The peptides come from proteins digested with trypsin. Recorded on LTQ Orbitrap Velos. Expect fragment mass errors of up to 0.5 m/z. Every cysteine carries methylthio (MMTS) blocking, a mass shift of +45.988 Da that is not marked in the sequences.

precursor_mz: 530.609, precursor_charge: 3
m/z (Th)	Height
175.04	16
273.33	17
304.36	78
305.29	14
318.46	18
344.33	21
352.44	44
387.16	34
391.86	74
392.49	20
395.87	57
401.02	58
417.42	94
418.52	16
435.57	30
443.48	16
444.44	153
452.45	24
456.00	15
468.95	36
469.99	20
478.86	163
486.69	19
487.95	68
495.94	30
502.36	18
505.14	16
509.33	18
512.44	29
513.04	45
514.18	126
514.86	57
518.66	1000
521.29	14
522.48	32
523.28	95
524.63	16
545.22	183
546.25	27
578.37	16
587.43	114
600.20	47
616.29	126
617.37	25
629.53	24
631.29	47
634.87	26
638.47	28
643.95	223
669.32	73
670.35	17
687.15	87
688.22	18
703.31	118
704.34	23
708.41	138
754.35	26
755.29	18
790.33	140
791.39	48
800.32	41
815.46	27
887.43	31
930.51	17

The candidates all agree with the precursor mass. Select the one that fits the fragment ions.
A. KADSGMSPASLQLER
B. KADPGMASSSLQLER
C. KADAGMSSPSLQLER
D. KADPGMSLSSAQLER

KADPGMSLSSAQLER, choice D. Matched b and y ions by option: 10 for A, 13 for B, 11 for C and 26 for D.

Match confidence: 0.90
Assignments: 545.22 [y4+], 616.29 [y5+ +A], 703.31 [y6+ +S], 790.33 [y7+ +S], 395.87 [y7++], 495.94 [y9++ +SL], 638.47 [y12++ +PGM], 600.20 [b6+], 344.33 [b7++ +S], 800.32 [b8+ +L], 887.43 [b9+ +S], 444.44 [b9++], 523.28 [b11++ +SA], 587.43 [b12++ +Q], 643.95 [b13++ +L], 708.41 [b14++ +E], 478.86 [b10-H2O++], 514.18 [b11-H2O++], 546.25 [y4+ isotope], 617.37 [y5+ isotope], 704.34 [y6+ isotope], 791.39 [y7+ isotope]